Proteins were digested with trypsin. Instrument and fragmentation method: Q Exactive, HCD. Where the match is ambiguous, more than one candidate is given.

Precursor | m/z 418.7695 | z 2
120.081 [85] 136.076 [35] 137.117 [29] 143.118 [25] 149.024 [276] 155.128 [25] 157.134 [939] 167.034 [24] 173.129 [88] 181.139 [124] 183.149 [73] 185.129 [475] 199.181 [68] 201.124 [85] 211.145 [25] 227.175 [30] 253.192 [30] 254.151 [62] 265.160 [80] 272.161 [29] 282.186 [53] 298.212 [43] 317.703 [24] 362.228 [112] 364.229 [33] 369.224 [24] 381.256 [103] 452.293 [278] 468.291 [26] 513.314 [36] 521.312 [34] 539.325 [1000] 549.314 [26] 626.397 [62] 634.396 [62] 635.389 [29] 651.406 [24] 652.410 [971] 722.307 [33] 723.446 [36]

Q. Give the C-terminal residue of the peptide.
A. Arginine (R).

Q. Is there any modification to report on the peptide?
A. Yes, this peptide has a heavy SILAC label on R8.

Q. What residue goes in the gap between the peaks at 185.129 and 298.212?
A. Taking the difference yields 113.083, in agreement with leucine or isoleucine (L/I), residue mass 113.084.

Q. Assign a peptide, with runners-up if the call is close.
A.
1. ALLSAVTR[Label:13C(6)] 0.99

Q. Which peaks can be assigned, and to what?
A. a2+ (157.134); internal-LS-CO (173.129); y1+ (181.139); b2+ (185.129); internal-LL-CO (199.181); internal-LS (201.124); internal-LL (227.175); internal-LSA-H2O (254.151); y2-NH3+ (265.160); internal-LSA (272.161); y2+ (282.186); b3+ (298.212); y6-H2O++ (317.703); y3-NH3+ (364.229); y3+ (381.256); y4+ (452.293); y5-H2O+ (521.312); y5+ (539.325); y6-H2O+ (634.396); y6-NH3+ (635.389); y6+ (652.410)

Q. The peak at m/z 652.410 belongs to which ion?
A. Peak m/z 652.410 -> y6+: the last 6 residues (LSAVTR), charge 1+.